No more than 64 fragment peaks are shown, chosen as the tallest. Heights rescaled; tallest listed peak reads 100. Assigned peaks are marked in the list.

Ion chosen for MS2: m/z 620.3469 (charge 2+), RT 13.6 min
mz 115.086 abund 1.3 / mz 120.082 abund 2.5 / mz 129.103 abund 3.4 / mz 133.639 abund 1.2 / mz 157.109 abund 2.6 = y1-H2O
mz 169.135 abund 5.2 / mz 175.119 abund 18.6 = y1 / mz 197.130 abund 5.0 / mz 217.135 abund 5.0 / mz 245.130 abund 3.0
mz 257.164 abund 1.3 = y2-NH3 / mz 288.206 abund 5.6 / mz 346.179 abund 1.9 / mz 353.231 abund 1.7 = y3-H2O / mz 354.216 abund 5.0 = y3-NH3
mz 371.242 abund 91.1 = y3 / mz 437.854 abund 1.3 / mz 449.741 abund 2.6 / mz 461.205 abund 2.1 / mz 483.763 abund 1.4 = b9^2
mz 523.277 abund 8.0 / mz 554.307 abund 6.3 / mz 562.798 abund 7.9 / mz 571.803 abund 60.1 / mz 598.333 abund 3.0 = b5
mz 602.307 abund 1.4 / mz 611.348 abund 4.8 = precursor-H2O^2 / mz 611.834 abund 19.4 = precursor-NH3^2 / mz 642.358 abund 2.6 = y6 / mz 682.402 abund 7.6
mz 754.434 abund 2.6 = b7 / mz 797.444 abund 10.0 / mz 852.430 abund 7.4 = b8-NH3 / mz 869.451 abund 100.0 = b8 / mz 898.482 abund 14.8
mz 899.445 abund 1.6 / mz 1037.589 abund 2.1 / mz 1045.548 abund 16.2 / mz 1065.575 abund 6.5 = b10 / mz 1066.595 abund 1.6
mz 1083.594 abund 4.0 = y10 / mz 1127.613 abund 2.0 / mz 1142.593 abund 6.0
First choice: RAIQEGVDPVR (99%)
Molecular formula: C52H90N18O17; Calculated mass: 1238.6731 Da; Protein: Adenine deaminase (ade, A0A1M6IH43); Precursor neutral mass: 1238.679 Da; Order not fixed by the main ion series: A2-E5, G6-V7
Apparently also in the isolation window: VPFTDKHELR, charge 2, m/z 621.34; its peaks: b2 at 197.130; y2 at 288.206; y4 at 554.307; y5 at 682.402; y7 at 898.482; y8 at 1045.548; y9 at 1142.593

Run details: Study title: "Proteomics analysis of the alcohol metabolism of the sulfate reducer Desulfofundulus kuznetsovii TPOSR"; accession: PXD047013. Sample source (organism): Desulfofundulus sp. TPOSR. Sample details: strain: TPOSR (DSM 110707); genome: GCF_011393055.1; material: cells; treatment: lactate (20 mM) as electron donor; time: mid-exponential phase. Digest: trypsin. Which instrument and fragmentation? Orbitrap Exploris 480 and HCD.